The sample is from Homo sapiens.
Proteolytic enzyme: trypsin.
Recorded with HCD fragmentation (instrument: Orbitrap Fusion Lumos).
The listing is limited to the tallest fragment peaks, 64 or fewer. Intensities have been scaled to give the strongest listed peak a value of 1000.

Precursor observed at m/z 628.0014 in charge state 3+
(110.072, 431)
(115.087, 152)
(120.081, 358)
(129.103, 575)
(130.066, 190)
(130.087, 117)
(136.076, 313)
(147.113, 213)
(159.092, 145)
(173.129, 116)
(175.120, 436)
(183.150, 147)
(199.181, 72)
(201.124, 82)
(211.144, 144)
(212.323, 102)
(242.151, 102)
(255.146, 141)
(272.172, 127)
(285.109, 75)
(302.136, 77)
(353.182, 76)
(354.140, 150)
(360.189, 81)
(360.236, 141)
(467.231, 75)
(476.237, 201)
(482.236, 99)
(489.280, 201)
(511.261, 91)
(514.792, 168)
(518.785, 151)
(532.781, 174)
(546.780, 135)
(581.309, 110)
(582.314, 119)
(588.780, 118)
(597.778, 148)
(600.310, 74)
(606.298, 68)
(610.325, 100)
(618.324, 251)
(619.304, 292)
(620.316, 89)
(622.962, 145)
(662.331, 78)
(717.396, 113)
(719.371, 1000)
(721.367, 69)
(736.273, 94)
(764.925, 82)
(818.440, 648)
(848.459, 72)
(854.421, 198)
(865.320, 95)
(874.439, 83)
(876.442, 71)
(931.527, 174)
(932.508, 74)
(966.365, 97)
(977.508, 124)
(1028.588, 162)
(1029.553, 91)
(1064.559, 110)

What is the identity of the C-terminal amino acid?
R, arginine.

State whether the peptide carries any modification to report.
No reportable modification.

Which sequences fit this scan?
SEHKVWSPLVTEEGKR (99%)

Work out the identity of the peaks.
719.371 y(6), 818.440 y(7), 175.120 y(1), 110.072 imm. H, 618.324 y(5), 489.280 y(4), 476.237 b(8)^2, 854.421 b(7), 931.527 y(8), 532.781 b(9)^2, 514.792 y(9)^2, 1028.588 y(9), 354.140 b(3), 183.150 int(PL-CO), 159.092 imm. W, 211.144 int(PL), 360.236 y(3), 582.314 b(10)^2, 173.129 int(VT-CO), 581.309 b(5), 1064.559 b(9), 482.236 b(4), 201.124 int(VT), 764.925 y(13)^2, 360.189 y(6)^2, 467.231 b(8)-H2O^2, 600.310 y(5)-H2O

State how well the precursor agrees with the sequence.
We calculate m/z 627.9988, so the error is +4.2 ppm.